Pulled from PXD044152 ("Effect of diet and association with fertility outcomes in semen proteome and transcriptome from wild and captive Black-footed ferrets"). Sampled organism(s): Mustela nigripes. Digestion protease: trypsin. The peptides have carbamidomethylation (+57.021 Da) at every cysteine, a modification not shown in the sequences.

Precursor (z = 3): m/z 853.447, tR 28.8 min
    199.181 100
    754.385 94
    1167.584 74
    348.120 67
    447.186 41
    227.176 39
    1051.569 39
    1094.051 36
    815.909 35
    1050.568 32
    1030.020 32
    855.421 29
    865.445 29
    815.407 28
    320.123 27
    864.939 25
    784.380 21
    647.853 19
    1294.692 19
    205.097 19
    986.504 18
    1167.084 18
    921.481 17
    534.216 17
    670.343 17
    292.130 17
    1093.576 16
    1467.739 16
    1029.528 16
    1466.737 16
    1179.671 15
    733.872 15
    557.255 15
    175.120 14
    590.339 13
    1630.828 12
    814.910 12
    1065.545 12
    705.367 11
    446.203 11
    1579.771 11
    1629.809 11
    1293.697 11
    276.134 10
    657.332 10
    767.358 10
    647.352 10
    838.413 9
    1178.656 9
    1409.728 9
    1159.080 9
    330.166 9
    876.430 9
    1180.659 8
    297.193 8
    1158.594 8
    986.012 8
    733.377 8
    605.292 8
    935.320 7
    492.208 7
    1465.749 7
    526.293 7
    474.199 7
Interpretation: LIFGASEIVYGN(+0.98)DKPAKPPQQER
Probability correct: 85%
PTMs: deamidation on N12
Calculated mass: 2557.3177 Da
Share of listed intensity explained: 34%
Backbone bonds with an ion: 9 of 22
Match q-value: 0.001
Measured neutral mass: 2557.319 Da
Residues the ladder does not order: F3-V9, G11-N12, P15-K17, P19-E22
Fragment annotation:
175.120	y1
199.181	a2
227.176	b2
276.134	internal FGA
297.193	internal KPA
330.166	internal SEI
647.352	y11^2+
657.332	y5
733.377	y13^2+
754.385	y6
814.910	y14^2+
865.445	y7-17
1050.568	y9
1051.569	y9 isotope
1178.656	y10
1293.697	y11
1465.749	y13